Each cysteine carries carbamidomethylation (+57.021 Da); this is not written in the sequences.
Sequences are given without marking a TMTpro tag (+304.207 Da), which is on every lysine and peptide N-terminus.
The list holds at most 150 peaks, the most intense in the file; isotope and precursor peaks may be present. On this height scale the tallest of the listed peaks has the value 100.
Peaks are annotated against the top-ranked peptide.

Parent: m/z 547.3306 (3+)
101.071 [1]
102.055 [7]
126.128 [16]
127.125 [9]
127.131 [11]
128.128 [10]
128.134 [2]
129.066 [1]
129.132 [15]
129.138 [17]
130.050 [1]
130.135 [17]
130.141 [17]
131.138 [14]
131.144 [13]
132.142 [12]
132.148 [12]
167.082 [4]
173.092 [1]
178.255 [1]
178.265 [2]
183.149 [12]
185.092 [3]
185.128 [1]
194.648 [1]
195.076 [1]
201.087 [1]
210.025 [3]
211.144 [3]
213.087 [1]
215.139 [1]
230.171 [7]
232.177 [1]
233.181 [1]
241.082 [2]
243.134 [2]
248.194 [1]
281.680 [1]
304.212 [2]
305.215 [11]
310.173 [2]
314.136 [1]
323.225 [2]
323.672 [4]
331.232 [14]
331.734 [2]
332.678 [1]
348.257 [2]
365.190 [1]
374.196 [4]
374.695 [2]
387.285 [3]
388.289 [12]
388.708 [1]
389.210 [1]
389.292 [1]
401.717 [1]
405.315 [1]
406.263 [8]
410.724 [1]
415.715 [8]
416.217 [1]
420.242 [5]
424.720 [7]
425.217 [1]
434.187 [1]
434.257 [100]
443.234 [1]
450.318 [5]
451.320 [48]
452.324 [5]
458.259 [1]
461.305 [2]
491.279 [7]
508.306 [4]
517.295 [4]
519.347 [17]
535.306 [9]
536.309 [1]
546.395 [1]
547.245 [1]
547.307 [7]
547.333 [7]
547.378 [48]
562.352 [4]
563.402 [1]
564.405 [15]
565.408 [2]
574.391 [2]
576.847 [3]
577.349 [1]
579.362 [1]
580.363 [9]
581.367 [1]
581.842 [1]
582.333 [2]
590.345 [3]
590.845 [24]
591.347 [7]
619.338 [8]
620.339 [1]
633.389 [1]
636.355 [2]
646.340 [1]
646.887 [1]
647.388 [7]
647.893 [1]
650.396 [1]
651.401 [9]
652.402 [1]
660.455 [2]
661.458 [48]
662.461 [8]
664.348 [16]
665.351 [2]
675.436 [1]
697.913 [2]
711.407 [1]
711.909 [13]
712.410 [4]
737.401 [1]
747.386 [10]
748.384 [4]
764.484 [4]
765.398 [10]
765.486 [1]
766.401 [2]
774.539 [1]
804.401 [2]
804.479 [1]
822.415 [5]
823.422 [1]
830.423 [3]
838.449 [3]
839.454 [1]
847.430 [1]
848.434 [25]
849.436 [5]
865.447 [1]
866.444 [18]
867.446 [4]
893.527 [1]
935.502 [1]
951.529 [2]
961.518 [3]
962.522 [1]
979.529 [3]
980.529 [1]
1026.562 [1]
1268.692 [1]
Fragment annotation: 451.32 (y1) | 564.41 (y2) | 661.46 (y3) | 331.23 (y3++) | 774.54 (y4) | 434.26 (b1) | 535.31 (b2) | 664.35 (b3) | 765.40 (b4) | 866.44 (b5) | 979.53 (b6) | 546.40 (y2-H2O) | 517.30 (b2-H2O) | 646.34 (b3-H2O) | 747.39 (b4-H2O) | 848.43 (b5-H2O) | 961.52 (b6-H2O) | 406.26 (a1) | 636.36 (a3) | 737.40 (a4) | 838.45 (a5) | 951.53 (a6) | 547.33 (precursor+++) | 183.15 (int(LP-CO)) | 211.14 (int(LP)) | 215.14 (int(TL)) | 102.06 (Imm-E) | 305.22 (cleaved tag) | 126.13 (reporter ion) | 127.13 (reporter ion) | 127.13 (reporter ion) | 128.13 (reporter ion) | 128.13 (reporter ion) | 129.13 (reporter ion) | 129.14 (reporter ion) | 130.14 (reporter ion) | 130.14 (reporter ion) | 131.14 (reporter ion) | 131.14 (reporter ion) | 132.14 (reporter ion) | 132.15 (reporter ion) | 331.73 (y3++ iso1) | 452.32 (y1 iso1) | 536.31 (b2 iso1) | 565.41 (y2 iso1) | 662.46 (y3 iso1) | 665.35 (b3 iso1) | 748.38 (b4-H2O iso1) | 766.40 (b4 iso1) | 839.45 (a5 iso1) | 849.44 (b5-H2O iso1) | 867.45 (b5 iso1) | 962.52 (b6-H2O iso1) | 980.53 (b6 iso1)
Top hit: ETETTLPIK, 99%
PTMs: only the fixed ones
Precursor error: +0.6 ppm
Share of listed intensity explained: 64%
Protein match: Microtubule-associated protein 4 (Map4, P27546)
Position in protein: 348-356
Species: Mus musculus
Order taken from the database: none

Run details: The sample was prepared from Mus musculus. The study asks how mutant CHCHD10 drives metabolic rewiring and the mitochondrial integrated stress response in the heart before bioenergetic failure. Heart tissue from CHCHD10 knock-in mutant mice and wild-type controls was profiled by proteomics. Experimental condition: material: heart. The protease here was trypsin. The measurements used Orbitrap Fusion Lumos as the mass spectrometer and HCD for fragmentation.